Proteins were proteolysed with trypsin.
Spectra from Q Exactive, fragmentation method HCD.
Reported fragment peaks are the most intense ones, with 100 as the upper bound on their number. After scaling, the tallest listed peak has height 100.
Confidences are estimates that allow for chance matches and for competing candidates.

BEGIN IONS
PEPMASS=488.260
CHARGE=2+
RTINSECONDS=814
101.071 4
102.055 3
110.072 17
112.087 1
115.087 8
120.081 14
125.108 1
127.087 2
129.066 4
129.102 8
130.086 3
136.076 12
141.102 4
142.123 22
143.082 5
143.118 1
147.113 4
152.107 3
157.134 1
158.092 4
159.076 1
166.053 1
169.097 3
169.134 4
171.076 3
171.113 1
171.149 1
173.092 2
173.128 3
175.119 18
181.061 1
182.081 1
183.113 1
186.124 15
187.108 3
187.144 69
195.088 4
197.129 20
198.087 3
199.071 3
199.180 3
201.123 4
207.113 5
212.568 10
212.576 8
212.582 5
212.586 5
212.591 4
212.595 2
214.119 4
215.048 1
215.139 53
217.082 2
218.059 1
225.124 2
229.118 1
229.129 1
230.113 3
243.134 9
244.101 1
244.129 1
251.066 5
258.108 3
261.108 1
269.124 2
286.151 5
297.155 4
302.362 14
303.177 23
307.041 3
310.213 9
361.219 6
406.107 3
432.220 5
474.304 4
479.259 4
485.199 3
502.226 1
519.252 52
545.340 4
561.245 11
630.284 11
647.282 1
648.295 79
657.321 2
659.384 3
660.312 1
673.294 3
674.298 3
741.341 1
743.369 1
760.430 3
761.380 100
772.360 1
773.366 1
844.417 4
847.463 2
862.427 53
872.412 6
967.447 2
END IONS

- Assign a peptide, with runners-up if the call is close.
  ITIESEQR - almost certain, 99%

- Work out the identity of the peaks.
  {"y6": 761.380, "y5": 648.295, "a2": 187.144, "y7": 862.427, "b2": 215.139, "y4": 519.252, "y2": 303.177, "b2-H2O": 197.129, "y1": 175.119, "y5-H2O": 630.284, "int IE": 243.134, "b3-H2O": 310.213, "y2-NH3": 286.151, "y3": 432.220, "precursor-H2O²⁺": 479.259, "imm(Q)": 101.071, "y7-H2O": 844.417, "y1-NH3": 158.092, "int EQ-CO": 230.113, "int ES-H2O": 199.071, "int EQ": 258.108, "imm(E)": 102.055, "int ES": 217.082, "int IE-H2O": 225.124, "imm(R-NH3)": 112.087, "y4-NH3": 502.226, "y6-H2O": 743.369}

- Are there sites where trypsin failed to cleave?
  The peptide contains none.

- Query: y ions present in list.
  y1, y2, y3, y4, y5, y6 and y7.